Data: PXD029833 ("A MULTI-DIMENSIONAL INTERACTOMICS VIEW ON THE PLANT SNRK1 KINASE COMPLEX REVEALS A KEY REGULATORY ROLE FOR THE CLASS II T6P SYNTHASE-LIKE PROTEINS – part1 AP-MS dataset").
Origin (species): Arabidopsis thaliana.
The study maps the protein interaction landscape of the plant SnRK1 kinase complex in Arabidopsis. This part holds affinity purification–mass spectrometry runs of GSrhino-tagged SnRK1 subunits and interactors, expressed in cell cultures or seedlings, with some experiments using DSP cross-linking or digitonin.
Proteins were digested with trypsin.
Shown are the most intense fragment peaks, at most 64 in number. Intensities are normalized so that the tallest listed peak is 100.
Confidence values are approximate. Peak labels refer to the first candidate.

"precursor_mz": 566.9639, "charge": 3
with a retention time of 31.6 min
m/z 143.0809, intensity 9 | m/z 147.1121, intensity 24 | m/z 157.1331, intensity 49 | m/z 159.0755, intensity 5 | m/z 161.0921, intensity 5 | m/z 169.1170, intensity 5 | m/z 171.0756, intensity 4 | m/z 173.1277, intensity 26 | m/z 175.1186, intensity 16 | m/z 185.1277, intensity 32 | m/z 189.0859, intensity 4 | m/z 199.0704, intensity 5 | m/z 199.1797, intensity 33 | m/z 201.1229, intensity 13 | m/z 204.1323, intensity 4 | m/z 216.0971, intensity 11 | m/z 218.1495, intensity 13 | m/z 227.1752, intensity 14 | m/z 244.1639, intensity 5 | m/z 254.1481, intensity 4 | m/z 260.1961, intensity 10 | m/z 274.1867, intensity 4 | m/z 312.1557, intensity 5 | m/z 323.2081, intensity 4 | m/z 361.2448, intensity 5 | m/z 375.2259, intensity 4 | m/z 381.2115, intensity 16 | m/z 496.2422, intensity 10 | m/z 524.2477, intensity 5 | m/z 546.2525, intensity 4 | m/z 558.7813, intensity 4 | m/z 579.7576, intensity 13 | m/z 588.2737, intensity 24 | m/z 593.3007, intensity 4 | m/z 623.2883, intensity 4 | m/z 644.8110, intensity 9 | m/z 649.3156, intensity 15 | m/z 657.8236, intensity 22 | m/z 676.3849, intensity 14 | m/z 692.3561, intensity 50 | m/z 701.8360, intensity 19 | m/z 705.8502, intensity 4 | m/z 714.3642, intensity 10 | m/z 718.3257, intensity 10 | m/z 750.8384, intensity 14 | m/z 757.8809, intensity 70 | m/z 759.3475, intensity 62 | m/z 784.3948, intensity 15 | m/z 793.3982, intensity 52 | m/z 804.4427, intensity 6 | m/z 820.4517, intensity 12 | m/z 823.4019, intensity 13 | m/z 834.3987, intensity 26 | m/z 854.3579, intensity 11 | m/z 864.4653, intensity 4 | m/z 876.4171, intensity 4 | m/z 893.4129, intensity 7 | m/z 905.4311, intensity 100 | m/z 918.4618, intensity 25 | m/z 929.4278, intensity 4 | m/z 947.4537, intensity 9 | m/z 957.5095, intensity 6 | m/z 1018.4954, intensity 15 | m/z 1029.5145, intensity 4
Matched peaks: 147.11 is y1, 157.13 is a2, 159.08 is internal AS, 185.13 is b2, 201.12 is y2-17, 218.15 is y2, 244.16 is a3, 254.15 is b3-18, 312.16 is internal PVD, 381.21 is y3, 496.24 is y4, 546.25 is internal PVDYA, 593.30 is y10^2+, 649.32 is y11-17^2+, 657.82 is y11^2+, 692.36 is y6, 705.85 is y12-17^2+, 714.36 is y12^2+, 757.88 is y13^2+, 784.39 is y14-18^2+, 793.40 is y14^2+, 820.45 is y7, 957.51 is y8
Putative peptide: IASIENNHKPVDYAK
Confidence: 99%
Mods: none; Elemental formula: C75H119N21O24; Backbone bonds with an ion: 12 of 14; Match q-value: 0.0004; Residues whose order the peaks leave open: P10-V11